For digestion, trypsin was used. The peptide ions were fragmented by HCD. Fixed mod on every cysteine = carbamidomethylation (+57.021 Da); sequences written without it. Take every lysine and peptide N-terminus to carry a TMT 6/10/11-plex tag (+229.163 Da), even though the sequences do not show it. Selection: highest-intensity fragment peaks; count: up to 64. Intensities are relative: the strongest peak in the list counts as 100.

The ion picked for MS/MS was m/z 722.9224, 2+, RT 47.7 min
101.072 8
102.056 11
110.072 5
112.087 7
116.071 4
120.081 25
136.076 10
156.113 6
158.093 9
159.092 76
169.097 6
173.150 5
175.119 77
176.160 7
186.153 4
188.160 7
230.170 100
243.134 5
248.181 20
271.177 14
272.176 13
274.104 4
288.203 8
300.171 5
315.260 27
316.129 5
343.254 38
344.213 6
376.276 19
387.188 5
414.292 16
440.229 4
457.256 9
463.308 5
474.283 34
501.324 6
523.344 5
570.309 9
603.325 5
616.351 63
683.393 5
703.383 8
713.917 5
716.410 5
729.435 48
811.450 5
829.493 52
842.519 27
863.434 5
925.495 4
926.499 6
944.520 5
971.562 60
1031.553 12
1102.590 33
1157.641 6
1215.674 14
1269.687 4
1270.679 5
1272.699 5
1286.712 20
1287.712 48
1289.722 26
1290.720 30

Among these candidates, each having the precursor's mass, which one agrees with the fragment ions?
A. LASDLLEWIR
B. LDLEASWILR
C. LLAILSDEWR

Choose A, LASDLLEWIR.

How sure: 99%
Ions assigned: immonium E 102.06 | immonium R-NH3 112.09 | y1-NH3 158.09 | immonium W 159.09 | y1 175.12 | cleaved tag 230.17 | int(LE) 243.13 | y2-NH3 271.18 | int(WI-CO) 272.18 | int(ASD) 274.10 | y2 288.20 | int(WI) 300.17 | a1 315.26 | int(EW) 316.13 | b1 343.25 | int(ASDL) 387.19 | b2 414.29 | y3-NH3 457.26 | y3 474.28 | b3 501.32 | y4 603.33 | b4 616.35 | prec-H2O++ 713.92 | y5 716.41 | b5 729.44 | y6 829.49 | b6 842.52 | y7 944.52 | b7 971.56 | y8 1031.55 | y9 1102.59 | b8 1157.64